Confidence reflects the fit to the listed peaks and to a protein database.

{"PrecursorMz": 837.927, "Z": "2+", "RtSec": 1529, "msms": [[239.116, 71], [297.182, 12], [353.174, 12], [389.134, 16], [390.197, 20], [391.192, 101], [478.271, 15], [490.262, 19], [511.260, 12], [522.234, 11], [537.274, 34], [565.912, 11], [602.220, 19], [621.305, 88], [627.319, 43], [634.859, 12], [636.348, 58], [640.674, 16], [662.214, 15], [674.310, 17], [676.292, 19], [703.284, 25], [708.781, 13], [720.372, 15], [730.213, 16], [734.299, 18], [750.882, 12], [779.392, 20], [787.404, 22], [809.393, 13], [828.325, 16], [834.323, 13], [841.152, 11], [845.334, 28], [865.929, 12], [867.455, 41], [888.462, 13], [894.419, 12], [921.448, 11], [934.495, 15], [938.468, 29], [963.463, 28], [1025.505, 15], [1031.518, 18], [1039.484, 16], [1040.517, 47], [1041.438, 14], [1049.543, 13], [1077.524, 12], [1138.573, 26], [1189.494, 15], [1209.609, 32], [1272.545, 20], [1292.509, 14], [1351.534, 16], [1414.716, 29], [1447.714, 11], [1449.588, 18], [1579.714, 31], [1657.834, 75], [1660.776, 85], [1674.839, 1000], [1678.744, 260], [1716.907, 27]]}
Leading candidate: THNLAVTSAYNLNEK
Probability correct: 0.90
PTMs: none; Bonds covered: 7 of 14; Protein: isocitrate dehydrogenase (NADP(+)) (SAMN05444388_10680, A0A1M5PWA5); Organism: Flavobacterium johnsoniae; Measured neutral mass: 1673.839 Da
What each peak is:
| m/z | ion |
|---|---|
| 239.116 | b2 |
| 390.197 | y3 |
| 511.260 | y9-18(2+) |
| 537.274 | b5 |
| 636.348 | b6 |
| 720.372 | b7-17 |
| 787.404 | y14(2+) |
| 921.448 | y8-17 |
| 938.468 | y8 |
| 1040.517 | b10-18 |
| 1138.573 | y10 |
| 1209.609 | y11 |
| 1674.839 | p |

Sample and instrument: Sample from Flavobacterium johnsoniae. Proteolytic enzyme: trypsin. Source instrument: timsTOF Pro.